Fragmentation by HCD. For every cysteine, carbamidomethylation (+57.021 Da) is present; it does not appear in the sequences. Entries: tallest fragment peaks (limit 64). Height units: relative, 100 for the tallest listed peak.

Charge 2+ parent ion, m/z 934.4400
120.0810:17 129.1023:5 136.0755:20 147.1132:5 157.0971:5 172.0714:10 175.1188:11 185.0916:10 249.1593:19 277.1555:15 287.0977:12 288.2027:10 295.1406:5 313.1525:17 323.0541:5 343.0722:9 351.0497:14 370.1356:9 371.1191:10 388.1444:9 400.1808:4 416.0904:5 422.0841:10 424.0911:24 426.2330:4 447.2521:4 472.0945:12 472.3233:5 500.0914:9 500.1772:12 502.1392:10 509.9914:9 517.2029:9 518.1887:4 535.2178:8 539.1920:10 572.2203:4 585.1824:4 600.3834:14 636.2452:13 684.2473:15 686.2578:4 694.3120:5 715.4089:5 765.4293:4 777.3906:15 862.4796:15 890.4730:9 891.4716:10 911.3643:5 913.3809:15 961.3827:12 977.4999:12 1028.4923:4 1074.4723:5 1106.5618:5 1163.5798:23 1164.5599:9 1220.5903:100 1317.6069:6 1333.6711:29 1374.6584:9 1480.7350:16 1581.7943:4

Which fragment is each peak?
175.1188 is y1, 288.2027 is y2, 472.3233 is y4, 600.3834 is y5, 715.4089 is y6, 862.4796 is y7, 977.4999 is y8, 1106.5618 is y9, 1163.5798 is y10, 1220.5903 is y11, 1333.6711 is y12, 1480.7350 is y13, 1581.7943 is y14, 172.0714 is b2, 287.0977 is b3, 388.1444 is b4, 535.2178 is b5, 370.1356 is b4-H2O, 371.1191 is b4-NH3, 517.2029 is b5-H2O, 518.1887 is b5-NH3, 120.0810 is imm(F)

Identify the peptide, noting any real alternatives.
NGDTFLGGEDFDQALLR
How sure: 99%